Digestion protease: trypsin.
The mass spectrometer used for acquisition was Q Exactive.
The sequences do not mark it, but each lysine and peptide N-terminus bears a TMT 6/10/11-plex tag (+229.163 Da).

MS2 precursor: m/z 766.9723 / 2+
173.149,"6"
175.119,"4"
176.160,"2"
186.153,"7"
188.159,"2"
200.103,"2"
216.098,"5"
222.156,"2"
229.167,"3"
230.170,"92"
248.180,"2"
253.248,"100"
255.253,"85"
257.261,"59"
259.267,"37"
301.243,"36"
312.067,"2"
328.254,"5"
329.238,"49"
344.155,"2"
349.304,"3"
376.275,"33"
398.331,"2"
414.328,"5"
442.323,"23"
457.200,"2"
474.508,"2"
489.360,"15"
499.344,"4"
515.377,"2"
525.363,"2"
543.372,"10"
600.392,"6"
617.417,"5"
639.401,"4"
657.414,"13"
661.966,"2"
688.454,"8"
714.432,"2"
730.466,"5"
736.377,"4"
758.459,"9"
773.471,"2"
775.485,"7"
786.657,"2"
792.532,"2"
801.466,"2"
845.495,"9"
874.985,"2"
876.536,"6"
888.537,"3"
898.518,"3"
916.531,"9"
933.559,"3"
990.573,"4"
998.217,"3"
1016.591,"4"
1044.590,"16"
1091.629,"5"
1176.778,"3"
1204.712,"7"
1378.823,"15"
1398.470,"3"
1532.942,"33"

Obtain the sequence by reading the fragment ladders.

From precursor m/z 766.9723 and charge 2+, the neutral mass comes to 1531.930 Da.

Here is the y series, read from the C-terminus and starting from water plus a proton (19.018):
y1 376.275: +357.257 = K(+229.16)
y2 489.360: +113.085 = L/I
y3 617.417: +128.057 = Q
y4 688.454: +71.037 = A
y5 775.485: +87.031 = S
y6 876.536: +101.051 = T
y7 990.573: +114.037 = N
y8 1091.629: +101.056 = T
y9 1204.712: +113.083 = L/I
Beyond the last y ion, up to the whole peptide (MH+): 328.23 = V with the terminal +229.16

b ions read from the N-terminal end; the starting point is a proton (1.007):
b1 329.238: +328.231 = V with the terminal +229.16
b2 442.323: +113.085 = L/I
b3 543.372: +101.049 = T
b4 657.414: +114.042 = N
b5 758.459: +101.045 = T
b6 845.495: +87.036 = S
b7 916.531: +71.036 = A
b8 1044.590: +128.059 = Q
Gap between the last b ion and the whole peptide (MH+, less water): 470.34 = tentatively K(+229.16) + L/I, order unknown

Peptide: VLTNTSAQIK | calculated mass: 1531.934 Da. Note that the steps do not separate L from I.

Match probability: 99%
Identified fragments: cleaved tag (230.17), a1 (301.24), b1 (329.24), y1 (376.28), a2 (414.33), b2 (442.32), y2 (489.36), a3 (515.38), b3-H2O (525.36), b3 (543.37), y3-NH3 (600.39), y3 (617.42), b4-H2O (639.40), b4 (657.41), y4 (688.45), a5 (730.47), b5 (758.46), y5 (775.49), b6 (845.50), y6 (876.54), a7 (888.54), b7-H2O (898.52), b7 (916.53), y7 (990.57), a8 (1016.59), b8 (1044.59), y8 (1091.63), y9 (1204.71), precursor (1532.94)